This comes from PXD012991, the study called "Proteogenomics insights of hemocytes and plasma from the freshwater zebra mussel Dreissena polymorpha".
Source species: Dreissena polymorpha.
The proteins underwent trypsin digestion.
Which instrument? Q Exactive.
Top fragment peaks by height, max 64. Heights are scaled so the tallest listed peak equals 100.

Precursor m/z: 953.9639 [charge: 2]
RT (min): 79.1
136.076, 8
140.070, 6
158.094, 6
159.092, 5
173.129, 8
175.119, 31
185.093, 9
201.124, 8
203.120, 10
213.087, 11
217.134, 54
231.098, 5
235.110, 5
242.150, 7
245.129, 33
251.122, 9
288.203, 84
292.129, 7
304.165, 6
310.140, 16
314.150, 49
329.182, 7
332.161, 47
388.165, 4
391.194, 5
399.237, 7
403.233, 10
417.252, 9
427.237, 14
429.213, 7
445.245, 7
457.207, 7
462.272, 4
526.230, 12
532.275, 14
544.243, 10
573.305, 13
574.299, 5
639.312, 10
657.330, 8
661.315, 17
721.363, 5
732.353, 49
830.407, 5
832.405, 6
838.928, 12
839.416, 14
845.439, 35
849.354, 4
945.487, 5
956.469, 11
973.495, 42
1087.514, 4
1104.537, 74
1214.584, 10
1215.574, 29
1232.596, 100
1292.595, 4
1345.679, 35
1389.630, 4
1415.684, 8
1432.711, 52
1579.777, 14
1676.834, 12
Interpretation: ETPFSIQMQIAEEDLR
Confidence: 99%
Other possibilities: none close
Calculated mass: 1905.9142 Da
Precursor mass error: -0.5 ppm
Matched intensity: 84%
Bonds covered: 14 of 15
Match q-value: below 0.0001
Protein: EF-hand domain-containing protein (DPMN_031890, A0A9D4RIF1)
Position in protein: 332-347
Protein's organism: Dreissena polymorpha
Precursor neutral mass: 1905.913 Da
Residues the ladder does not order: E1-T2
Peak annotations: y10 = 1232.596 | y2 = 288.203 | y9 = 1104.537 | PF-CO internal = 217.134 | y12 = 1432.711 | y6 = 732.353 | PFS-H2O internal = 314.150 | PFS internal = 332.161 | y8 = 973.495 | y11 = 1345.679 | y7 = 845.439 | PF internal = 245.129 | y1 = 175.119 | y10-NH3 = 1215.574 | y5 = 661.315 | b3-H2O = 310.140 | y13 = 1579.777 | y4 = 532.275 | PFSIQ internal = 573.305 | y14 = 1676.834 | y14^2 = 838.928 | y8-NH3 = 956.469 | b2-H2O = 213.087 | y10-H2O = 1214.584 | b5-H2O = 544.243 | y3 = 403.233 | b6-H2O = 657.330 | SI internal = 201.124 | SI-CO internal = 173.129 | y12-NH3 = 1415.684 | IQ internal = 242.150 | PFSI internal = 445.245 | b4-H2O = 457.207 | SIQ internal = 329.182 | y1-NH3 = 158.094 | b2 = 231.098 | FS internal = 235.110 | y14-NH3^2 = 830.407 | QMQ internal = 388.165 | y9-NH3 = 1087.514